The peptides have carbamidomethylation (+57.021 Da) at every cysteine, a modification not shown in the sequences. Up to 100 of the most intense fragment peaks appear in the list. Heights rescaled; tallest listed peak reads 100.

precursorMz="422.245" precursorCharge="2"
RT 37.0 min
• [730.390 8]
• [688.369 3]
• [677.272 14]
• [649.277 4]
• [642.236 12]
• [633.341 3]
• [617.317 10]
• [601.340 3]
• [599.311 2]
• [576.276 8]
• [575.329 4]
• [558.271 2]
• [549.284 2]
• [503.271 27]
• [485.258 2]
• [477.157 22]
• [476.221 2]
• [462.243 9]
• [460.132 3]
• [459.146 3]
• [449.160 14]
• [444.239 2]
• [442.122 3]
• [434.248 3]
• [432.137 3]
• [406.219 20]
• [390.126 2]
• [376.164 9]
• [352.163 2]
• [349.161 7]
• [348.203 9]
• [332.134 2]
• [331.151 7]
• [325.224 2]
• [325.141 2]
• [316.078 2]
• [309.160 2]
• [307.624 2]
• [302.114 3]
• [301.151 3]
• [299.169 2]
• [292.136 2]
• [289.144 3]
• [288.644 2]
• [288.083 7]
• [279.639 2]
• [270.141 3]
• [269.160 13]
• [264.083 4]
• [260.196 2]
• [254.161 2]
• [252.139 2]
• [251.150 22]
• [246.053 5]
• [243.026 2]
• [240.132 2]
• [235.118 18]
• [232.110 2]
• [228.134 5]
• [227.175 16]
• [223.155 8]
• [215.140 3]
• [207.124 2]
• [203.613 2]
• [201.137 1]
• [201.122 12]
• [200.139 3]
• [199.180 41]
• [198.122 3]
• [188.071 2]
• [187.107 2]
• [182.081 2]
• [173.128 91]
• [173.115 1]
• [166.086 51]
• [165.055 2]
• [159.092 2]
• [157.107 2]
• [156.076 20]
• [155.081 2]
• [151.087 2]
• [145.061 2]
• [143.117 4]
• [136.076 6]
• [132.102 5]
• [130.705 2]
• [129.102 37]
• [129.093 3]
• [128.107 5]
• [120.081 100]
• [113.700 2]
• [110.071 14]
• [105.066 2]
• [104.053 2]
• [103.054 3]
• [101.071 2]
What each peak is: a2 = 199.18 | y4 = 503.27 | y2-H2O = 251.15 | y3 = 406.22 | y1 = 156.08 | b2 = 227.18 | H immonium = 110.07 | y2 = 269.16 | y5 = 617.32 | int LNPH = 462.24 | int PHI = 348.20 | y6 = 730.39 | int NPH = 349.16 | b5 = 575.33 | y4++ = 252.14 | y5++ = 309.16 | y4-H2O = 485.26
Proposed sequence: ILNPHIH
Reliability: 0.90
Mods: none
Formula: C39H62N12O9
Calculated monoisotopic mass: 842.4763 Da
Explained intensity: 28%
Order taken from the database: none

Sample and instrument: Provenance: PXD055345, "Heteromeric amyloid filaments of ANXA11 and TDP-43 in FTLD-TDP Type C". The sample analysed here came from Homo sapiens. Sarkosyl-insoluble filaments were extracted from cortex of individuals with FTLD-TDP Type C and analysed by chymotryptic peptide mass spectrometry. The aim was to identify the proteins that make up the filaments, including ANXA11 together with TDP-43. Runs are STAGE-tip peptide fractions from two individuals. Recorded for this sample: material: prefrontal cortex, sarkosyl-insoluble filament extract; clinical group: FTLD-TDP type C; extract: sarkosyl-insoluble, chymotrypsin digest; fraction: 3. The sample was digested using chymotrypsin. Tandem mass spectra were obtained on Q Exactive Plus by means of HCD fragmentation.